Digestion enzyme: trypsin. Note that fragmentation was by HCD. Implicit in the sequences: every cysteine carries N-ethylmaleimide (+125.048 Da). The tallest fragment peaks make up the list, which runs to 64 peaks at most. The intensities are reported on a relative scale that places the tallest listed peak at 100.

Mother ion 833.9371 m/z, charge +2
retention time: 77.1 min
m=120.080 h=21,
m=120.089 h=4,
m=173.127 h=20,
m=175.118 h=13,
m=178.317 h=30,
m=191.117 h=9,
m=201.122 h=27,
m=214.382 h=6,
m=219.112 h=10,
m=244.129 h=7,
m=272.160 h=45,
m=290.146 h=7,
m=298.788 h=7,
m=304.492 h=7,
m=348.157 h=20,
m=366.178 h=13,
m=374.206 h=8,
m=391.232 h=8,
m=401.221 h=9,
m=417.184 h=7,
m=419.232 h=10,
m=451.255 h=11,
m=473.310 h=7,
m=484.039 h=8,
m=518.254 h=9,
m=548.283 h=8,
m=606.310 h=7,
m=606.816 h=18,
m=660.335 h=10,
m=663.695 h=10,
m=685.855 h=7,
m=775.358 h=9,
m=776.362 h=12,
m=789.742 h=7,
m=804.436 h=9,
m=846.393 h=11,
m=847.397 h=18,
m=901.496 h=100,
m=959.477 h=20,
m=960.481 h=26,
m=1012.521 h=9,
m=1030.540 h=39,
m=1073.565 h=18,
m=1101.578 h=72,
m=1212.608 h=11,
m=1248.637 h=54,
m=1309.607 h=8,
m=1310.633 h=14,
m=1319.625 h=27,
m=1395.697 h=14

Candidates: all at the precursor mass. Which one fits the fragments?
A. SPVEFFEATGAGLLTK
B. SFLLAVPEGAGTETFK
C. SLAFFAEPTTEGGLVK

Which one? C, SLAFFAEPTTEGGLVK.

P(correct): 99%
Fragment matches: [(120.080, "Imm-F"), (173.127, "a2"), (191.117, "internal AF-CO"), (201.122, "b2"), (219.112, "internal AF"), (272.160, "b3"), (348.157, "internal FAE"), (366.178, "internal AFF"), (391.232, "a4"), (401.221, "b4-H2O"), (419.232, "b4"), (451.255, "y9++"), (473.310, "y5"), (548.283, "b5-H2O"), (804.436, "y8"), (901.496, "y9"), (1012.521, "y10-H2O"), (1030.540, "y10"), (1101.578, "y11"), (1248.637, "y12"), (1395.697, "y13")]